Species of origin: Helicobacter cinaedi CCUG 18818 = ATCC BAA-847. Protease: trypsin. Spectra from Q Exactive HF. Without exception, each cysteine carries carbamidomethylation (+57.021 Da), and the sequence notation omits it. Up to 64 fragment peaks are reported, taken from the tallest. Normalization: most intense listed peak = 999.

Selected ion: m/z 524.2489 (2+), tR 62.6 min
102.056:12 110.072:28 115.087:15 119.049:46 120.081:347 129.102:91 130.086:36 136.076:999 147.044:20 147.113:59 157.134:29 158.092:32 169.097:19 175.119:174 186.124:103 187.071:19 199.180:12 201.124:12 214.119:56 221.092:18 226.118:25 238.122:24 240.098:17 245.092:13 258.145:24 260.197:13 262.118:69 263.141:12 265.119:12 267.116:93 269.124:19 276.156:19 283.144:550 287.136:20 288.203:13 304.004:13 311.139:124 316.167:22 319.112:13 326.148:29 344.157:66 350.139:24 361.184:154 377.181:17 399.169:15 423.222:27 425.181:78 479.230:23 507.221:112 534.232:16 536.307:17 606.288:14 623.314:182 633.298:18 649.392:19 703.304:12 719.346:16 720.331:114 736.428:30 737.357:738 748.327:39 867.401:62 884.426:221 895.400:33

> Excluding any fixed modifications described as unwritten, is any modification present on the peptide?
Negative.

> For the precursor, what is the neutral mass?
(m/z − 1.00728) × 2 = 1046.483 Da.

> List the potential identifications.
1. YFNVYGER (99%)

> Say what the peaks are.
102.056 imm. E; 120.081 imm. F; 136.076 imm. Y; 158.092 y1-NH3; 175.119 y1; 186.124 internal-NV-CO; 187.071 internal-GE; 214.119 internal-NV; 221.092 internal-YG; 262.118 internal-FN; 263.141 internal-VY; 283.144 a2; 287.136 y2-NH3; 311.139 b2; 344.157 y3-NH3; 361.184 y3; 377.181 internal-NVY; 425.181 b3; 507.221 b4-NH3; 606.288 y5-NH3; 623.314 y5; 719.346 y6-H2O; 720.331 y6-NH3; 737.357 y6; 867.401 y7-NH3; 884.426 y7

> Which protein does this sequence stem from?
ADP-L-glycero-D-manno-heptose-6-epimerase (rfaD, A0AAI8MLG1), residues 189 to 196.

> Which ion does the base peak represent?
m/z 136.076 is due to imm. Y, that is, the immonium ion of tyrosine.

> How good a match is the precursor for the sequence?
The theoretical m/z is 524.2483, which gives an error of +1.1 ppm.

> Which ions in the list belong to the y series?
y1, y3, y5, y6 and y7.